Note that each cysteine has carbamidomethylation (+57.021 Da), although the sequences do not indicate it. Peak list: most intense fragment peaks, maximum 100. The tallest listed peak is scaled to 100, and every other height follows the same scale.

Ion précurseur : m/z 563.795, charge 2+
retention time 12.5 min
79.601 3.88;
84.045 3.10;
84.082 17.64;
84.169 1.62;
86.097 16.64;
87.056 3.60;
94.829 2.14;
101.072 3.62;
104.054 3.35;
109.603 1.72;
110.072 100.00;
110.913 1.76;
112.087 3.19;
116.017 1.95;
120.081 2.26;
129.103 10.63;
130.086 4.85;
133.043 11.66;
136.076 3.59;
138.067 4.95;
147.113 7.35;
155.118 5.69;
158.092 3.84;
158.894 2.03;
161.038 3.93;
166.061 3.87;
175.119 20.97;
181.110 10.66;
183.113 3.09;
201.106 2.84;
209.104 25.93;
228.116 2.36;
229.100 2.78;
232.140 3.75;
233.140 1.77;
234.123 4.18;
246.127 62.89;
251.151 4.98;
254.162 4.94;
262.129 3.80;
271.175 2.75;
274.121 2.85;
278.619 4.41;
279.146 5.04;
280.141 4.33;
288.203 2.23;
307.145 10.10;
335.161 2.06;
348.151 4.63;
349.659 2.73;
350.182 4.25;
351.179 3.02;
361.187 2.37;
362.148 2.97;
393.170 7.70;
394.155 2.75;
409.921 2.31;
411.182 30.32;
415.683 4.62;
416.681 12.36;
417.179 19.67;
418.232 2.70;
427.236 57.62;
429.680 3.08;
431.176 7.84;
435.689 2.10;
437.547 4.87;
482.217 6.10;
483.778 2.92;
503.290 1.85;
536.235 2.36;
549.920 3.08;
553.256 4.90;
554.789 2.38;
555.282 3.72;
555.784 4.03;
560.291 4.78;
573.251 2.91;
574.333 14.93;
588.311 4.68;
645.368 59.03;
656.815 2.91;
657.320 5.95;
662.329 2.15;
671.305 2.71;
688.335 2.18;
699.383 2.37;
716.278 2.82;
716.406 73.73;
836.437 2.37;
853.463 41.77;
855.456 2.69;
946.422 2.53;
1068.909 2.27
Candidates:
1. CIHAAATNLR (0.99)
Mods: only the fixed ones
Formula: C46H79N17O14S
Theoretical neutral mass: 1125.5713 Da
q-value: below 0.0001
Residues the ladder does not order: T7-N8
Peak identities:
- 86.10: imm(L/I)
- 87.06: imm(N)
- 110.07: imm(H)
- 112.09: imm(R-17)
- 133.04: a1
- 158.09: y1-17
- 175.12: y1
- 181.11: HA-28 internal
- 209.10: HA internal
- 246.13: a2
- 251.15: IH internal
- 271.18: y2-17
- 274.12: b2
- 280.14: HAA internal
- 288.20: y2
- 351.18: HAAA internal
- 393.17: b3-18
- 411.18: b3
- 418.23: y8-18^2
- 427.24: y8^2
- 482.22: b4
- 483.78: y9^2
- 503.29: y4
- 553.26: b5
- 554.79: precursor-18^2
- 555.28: precursor-17^2
- 555.78: precursor-17^2 isotope
- 574.33: y5
- 645.37: y6
- 699.38: y7-17
- 716.41: y7
- 836.44: y8-17
- 853.46: y8

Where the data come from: Digestion: trypsin. MS2 fragmentation method: HCD.